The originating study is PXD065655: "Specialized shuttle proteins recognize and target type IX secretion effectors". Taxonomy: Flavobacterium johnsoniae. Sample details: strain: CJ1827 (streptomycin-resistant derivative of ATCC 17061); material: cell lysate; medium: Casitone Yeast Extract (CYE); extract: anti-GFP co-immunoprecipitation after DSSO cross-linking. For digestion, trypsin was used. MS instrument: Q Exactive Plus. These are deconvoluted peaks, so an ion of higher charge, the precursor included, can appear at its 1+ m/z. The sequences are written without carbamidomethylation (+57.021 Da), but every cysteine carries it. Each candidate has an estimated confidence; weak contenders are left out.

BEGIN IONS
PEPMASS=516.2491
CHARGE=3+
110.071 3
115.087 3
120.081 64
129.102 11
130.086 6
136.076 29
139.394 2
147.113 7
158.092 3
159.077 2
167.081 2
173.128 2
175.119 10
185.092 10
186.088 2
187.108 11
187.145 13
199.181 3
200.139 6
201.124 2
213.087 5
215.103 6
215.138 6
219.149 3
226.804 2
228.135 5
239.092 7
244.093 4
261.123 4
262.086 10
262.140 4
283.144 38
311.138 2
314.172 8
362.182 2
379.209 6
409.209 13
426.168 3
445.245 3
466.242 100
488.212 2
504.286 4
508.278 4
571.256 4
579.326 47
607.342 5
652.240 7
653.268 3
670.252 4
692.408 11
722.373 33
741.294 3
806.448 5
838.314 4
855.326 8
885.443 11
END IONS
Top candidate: NM(+15.99)TGYSANLISGFR (near certain)
PTMs: oxidation on M2; Chemical formula: C66H103N19O22S; Theoretical neutral mass: 1545.7246 Da; Protein: SusC-like TonB-dependent receptor (Fjoh_0403, A5FMY7); Protein positions: 430-443; Organism: Flavobacterium johnsoniae; Neutral mass: 1545.725 Da; Order not shown by the fragments: N1-M2, T3-S6, G12-F13
Ions assigned:
immonium F: 120.081
immonium Y: 136.076
y1-NH3: 158.092
internal-TG: 159.077
internal-IS-CO: 173.128
y1: 175.119
internal-AN: 186.088
internal-NL-CO: 200.139
internal-IS: 201.124
internal-NL: 228.135
b2: 262.086
y3-NH3: 362.182
y3: 379.209
y4: 466.242
y5: 579.326
b6-H2O: 652.240
b6: 670.252
y6: 692.408
b7: 741.294
y7: 806.448
b8-NH3: 838.314
b8: 855.326